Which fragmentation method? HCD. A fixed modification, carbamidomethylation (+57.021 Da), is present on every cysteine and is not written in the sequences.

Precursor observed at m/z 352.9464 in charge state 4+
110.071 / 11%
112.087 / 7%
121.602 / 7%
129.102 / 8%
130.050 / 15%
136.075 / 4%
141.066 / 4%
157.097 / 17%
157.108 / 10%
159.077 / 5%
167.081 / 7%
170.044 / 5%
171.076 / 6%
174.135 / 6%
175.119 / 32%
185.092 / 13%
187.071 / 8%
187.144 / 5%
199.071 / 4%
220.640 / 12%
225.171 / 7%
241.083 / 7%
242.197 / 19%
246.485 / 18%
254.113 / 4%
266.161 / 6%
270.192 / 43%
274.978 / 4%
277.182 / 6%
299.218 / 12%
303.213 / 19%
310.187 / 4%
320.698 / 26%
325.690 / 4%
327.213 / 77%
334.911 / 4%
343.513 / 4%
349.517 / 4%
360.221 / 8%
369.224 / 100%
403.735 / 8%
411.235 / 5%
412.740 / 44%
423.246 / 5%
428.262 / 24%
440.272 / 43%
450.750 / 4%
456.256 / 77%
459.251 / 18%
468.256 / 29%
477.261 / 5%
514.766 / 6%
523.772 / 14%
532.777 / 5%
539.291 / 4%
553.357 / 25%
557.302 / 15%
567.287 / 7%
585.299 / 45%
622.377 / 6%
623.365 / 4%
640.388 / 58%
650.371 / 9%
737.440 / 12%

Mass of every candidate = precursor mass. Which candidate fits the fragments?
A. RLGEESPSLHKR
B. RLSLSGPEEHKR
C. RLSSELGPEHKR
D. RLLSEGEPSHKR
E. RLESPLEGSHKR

A = RLGEESPSLHKR. Matches (b and y ions) = 17 for A, 5 for B, 5 for C, 5 for D and 5 for E.

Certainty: 99%
Fragment assignments:
| m/z | ion |
|---|---|
| 110.071 | Imm-H |
| 112.087 | Imm-R-NH3 |
| 157.097 | SP-CO internal |
| 157.108 | y1-H2O |
| 159.077 | GE-CO internal |
| 167.081 | SP-H2O internal |
| 175.119 | y1 |
| 185.092 | SP internal |
| 187.071 | GE internal |
| 220.640 | y3++ |
| 242.197 | a2 |
| 246.485 | y6+++ |
| 266.161 | HK internal |
| 270.192 | b2 |
| 277.182 | y4++ |
| 299.218 | a3 |
| 303.213 | y2 |
| 310.187 | b3-NH3 |
| 320.698 | y5++ |
| 327.213 | b3 |
| 360.221 | y6-H2O++ |
| 369.224 | y6++ |
| 403.735 | y7-H2O++ |
| 412.740 | y7++ |
| 423.246 | y3-NH3 |
| 428.262 | a4 |
| 440.272 | y3 |
| 456.256 | b4 |
| 468.256 | y8-H2O++ |
| 477.261 | y8++ |
| 532.777 | y9-H2O++ |
| 553.357 | y4 |
| 557.302 | a5 |
| 567.287 | b5-H2O |
| 585.299 | b5 |
| 622.377 | y5-H2O |
| 623.365 | y5-NH3 |
| 640.388 | y5 |
| 737.440 | y6 |